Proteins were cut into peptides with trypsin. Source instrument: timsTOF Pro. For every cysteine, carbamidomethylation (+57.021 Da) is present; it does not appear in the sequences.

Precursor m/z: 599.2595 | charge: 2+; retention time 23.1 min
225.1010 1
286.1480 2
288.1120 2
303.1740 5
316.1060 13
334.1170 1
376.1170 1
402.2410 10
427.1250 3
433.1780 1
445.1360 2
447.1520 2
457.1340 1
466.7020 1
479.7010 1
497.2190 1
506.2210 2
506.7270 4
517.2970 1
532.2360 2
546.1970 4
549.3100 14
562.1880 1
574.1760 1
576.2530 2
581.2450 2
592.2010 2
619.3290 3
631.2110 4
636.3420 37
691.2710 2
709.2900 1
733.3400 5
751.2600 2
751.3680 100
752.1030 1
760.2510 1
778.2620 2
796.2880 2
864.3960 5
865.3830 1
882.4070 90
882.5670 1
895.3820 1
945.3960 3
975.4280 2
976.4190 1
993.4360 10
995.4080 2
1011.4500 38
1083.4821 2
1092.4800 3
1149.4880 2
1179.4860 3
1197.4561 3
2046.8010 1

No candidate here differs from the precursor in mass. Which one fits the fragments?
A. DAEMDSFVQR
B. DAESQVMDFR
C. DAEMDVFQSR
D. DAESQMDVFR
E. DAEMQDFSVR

Selected: A, DAEMDSFVQR.

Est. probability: 0.99
Peak assignments: 751.37 y6 | 882.41 y7 | 1011.45 y8 | 636.34 y5 | 549.31 y4 | 402.24 y3 | 993.44 y8-H2O | 303.17 y2 | 864.40 y7-H2O | 286.15 y2-NH3 | 778.26 b7-H2O | 447.15 b4 | 376.12 internal-EMD | 865.38 y7-NH3 | 497.22 y8-H2O++